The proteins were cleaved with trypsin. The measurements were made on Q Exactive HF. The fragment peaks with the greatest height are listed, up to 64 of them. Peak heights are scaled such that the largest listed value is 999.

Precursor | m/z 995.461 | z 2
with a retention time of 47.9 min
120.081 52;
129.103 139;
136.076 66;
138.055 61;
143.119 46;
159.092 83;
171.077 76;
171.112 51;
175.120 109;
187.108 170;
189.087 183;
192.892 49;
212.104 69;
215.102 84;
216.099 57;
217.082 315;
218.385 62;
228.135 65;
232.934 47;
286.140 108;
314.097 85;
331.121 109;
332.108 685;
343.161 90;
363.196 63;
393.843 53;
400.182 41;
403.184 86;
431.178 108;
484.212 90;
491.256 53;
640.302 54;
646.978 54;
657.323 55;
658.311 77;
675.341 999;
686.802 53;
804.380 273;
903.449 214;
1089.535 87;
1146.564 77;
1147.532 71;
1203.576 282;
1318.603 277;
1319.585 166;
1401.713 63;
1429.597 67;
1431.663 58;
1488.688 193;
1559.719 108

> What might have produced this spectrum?
* SEDVAGLDGGWVEPSQSTR | 0.99

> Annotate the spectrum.
175.120 → y1
363.196 → y3
491.256 → y4
675.341 → y6
804.380 → y7
903.449 → y8
1089.535 → y9
1146.564 → y10
1203.576 → y11
1318.603 → y12
1431.663 → y13
1488.688 → y14
1559.719 → y15
217.082 → b2
332.108 → b3
431.178 → b4
657.323 → y6-H2O
658.311 → y6-NH3
314.097 → b3-H2O
484.212 → b5-H2O
189.087 → a2
403.184 → a4
143.119 → int. VA-CO
171.112 → int. VA
187.108 → int. DV-CO
215.102 → int. DV
216.099 → int. SQ
228.135 → int. VAG
286.140 → int. DVA
343.161 → int. DVAG
400.182 → int. PSQS
159.092 → Imm-W

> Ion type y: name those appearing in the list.
y1, y3, y4, y6, y7, y8, y9, y10, y11, y12, y13, y14 and y15.